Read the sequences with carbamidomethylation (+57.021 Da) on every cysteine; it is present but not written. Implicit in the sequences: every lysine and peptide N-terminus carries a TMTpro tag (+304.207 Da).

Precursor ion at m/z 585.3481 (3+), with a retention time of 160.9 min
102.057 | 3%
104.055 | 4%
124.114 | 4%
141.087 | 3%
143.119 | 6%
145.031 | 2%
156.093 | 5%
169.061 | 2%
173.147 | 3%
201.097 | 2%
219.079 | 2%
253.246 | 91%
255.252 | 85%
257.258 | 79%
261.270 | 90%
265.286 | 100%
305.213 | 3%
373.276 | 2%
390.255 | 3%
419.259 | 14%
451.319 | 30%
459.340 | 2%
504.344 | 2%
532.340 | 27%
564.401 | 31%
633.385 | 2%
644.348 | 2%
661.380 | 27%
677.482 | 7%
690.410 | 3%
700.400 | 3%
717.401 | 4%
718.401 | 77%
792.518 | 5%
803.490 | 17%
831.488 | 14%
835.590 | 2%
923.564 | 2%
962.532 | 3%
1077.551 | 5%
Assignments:
- 104.055: imm(M)
- 305.213: tag ion
- 419.259: b1
- 451.319: y1
- 504.344: a2
- 532.340: b2
- 564.401: y2
- 633.385: a3
- 644.348: b3-NH3
- 661.380: b3
- 677.482: y3
- 690.410: a4
- 700.400: b4-H2O
- 718.401: b4
- 792.518: y4
- 803.490: a5
- 831.488: b5
- 923.564: y5
- 962.532: b6
- 1077.551: b7
Best hit: NLEGIMDILK (confidence 99%)
Share of listed intensity explained: 36%; Protein match: Leucine-rich PPR motif-containing protein, mitochondrial (Lrpprc, G3GV47); Taxon: Cricetulus griseus; Observed mass: 1753.022 Da; Order not fixed by the main ion series: none

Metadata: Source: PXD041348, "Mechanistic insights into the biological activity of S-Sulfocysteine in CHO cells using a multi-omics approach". Biological source: Cricetulus griseus. The sample: run type: fraction series; strain: CHO-K1 GS; material: cells; extract: tryptic peptides, high pH reversed-phase fraction; fraction: fraction 3. Protease for the digest: trypsin. Spectra were acquired on timsTOF Pro.